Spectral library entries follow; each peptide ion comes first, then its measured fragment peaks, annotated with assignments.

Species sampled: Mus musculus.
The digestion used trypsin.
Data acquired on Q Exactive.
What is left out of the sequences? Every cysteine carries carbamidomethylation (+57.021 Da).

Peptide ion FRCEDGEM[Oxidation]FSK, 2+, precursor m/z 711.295
120.081 67 immonium F
129.102 59 y_1-H2O
130.087 22 y_1-NH3
147.113 38 y_1
159.101 6
216.134 10 y_2-H2O
234.145 46 y_2
287.150 7 b_2-NH3
381.214 11 y_3
537.912 7
596.461 25
611.144 11
647.379 24
658.454 23
670.291 7
679.296 100 precursor-CH4SO++
708.276 27 b_5
894.340 32 b_7
895.324 9
977.374 11 b_8-CH4SO
1041.359 9
Match probability: 0.99

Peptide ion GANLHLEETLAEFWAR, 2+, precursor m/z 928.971
128.848 7
129.066 7 b_2
129.102 22
138.056 10
147.113 9
155.081 10
158.092 8 y_1-NH3
159.092 13 immonium W
159.113 40
168.066 12
175.119 23 y_1
187.108 21
204.087 14
223.156 14 internal-LH-CO
243.110 100 b_3
243.131 13 internal-LE
251.150 17 internal-LH
260.199 11
315.167 13
328.197 16 a_4
356.193 17 b_4
358.136 14
388.256 12
448.229 14
465.258 61 a_5
493.254 53 b_5
502.299 38
579.303 13 y_4
606.335 17 b_6
615.382 13
735.379 13 b_7
751.375 37 y_12++
751.892 14
843.494 15
914.534 76
993.508 36 y_8
1028.612 15
1099.659 16
1122.557 46 y_9
1251.599 94 y_10
1313.741 16
1364.688 86 y_11
1501.743 67 y_12
Match probability: 0.99